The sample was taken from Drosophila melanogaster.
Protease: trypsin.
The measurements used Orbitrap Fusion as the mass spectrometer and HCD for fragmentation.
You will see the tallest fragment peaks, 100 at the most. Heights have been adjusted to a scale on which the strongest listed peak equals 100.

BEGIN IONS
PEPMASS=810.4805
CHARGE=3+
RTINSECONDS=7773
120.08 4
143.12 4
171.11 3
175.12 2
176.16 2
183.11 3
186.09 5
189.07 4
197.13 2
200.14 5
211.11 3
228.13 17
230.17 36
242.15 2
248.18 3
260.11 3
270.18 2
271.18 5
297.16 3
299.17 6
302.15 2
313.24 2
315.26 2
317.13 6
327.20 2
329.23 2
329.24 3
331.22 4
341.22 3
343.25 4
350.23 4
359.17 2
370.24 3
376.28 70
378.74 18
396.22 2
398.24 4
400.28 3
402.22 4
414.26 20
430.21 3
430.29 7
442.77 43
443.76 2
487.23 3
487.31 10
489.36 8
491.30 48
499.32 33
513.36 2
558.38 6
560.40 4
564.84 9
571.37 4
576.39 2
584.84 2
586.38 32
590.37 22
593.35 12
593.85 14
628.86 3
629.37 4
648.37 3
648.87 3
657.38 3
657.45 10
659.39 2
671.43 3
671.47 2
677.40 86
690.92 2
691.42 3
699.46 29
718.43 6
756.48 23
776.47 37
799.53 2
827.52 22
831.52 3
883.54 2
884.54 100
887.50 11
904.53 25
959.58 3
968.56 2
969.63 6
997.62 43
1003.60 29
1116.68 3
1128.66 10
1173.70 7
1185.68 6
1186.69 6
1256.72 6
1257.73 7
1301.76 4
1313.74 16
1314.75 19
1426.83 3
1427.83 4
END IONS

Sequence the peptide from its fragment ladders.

The precursor ion (m/z 810.4805, charge 3+) has a neutral mass of 2428.420 Da.

y series (read from the C-terminus; start 19.018, water plus a proton):
y1 376.28: +357.26 = K(+229.16)
y2 491.30: +115.02 = D
y3 590.37: +99.07 = V
y4 677.40: +87.03 = S
y5 776.47: +99.07 = V
y6 904.53: +128.06 = Q
y7 1003.60: +99.07 = V
y8 1116.68: +113.08 = L/I
y9 1173.70: +57.02 = G
y? 1301.76: +128.06 = a gap that could be Q, or A + G
Last y ion to whole peptide (MH+): 1127.67 = a gap of unknown composition

b-ion ladder, read starting at the N-terminus, from a single proton (1.007):
b1 331.22: +330.21 = T with the terminal +229.16
b2 430.29: +99.07 = V
b3 487.31: +57.02 = G
b4 586.38: +99.07 = V
b5 699.46: +113.08 = L/I
b6 756.48: +57.02 = G
b7 827.52: +71.04 = A
b8 884.54: +57.02 = G
b9 997.62: +113.08 = L/I
b10 1128.66: +131.04 = M
b11 1185.68: +57.02 = G
b12 1256.72: +71.04 = A
b13 1313.74: +57.02 = G
b14 1426.83: +113.09 = L/I

The spectrum is assigned to (tmt)-TVGVLGAGLMGAGIVQVSVDK(tmt), calculated mass 2428.413 Da. The ladders do not distinguish L from I.

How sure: firm, 99%
Peak annotations:
int LG-CO 143.12
int LG 171.11
int GAG 186.09
int MG 189.07
int VQ-CO 200.14
int VQ 228.13
whole tag 230.17
int LGA 242.15
int MGA 260.11
int GVL 270.18
int LGAG 299.17
int GLM 302.15
int MGAG 317.13
int VQV 327.20
b1+ 331.22
int IVQ 341.22
int GLMG 359.17
y1+ 376.28
int GIVQ 398.24
b2+ 430.29
y6-H2O++ 443.76
b3+ 487.31
y2+ 491.30
a4+ 558.38
b4+ 586.38
y3+ 590.37
y4-H2O+ 659.39
a5+ 671.47
y4+ 677.40
b5+ 699.46
b6+ 756.48
y5+ 776.47
a7+ 799.53
b7+ 827.52
b8+ 884.54
y6-NH3+ 887.50
y6+ 904.53
a9+ 969.63
b9+ 997.62
y7+ 1003.60
y8+ 1116.68
b10+ 1128.66
y9+ 1173.70
b11+ 1185.68
b11+ iso1 1186.69
b12+ 1256.72
b12+ iso1 1257.73
y11+ 1301.76
b13+ 1313.74
b13+ iso1 1314.75
b14+ 1426.83
b14+ iso1 1427.83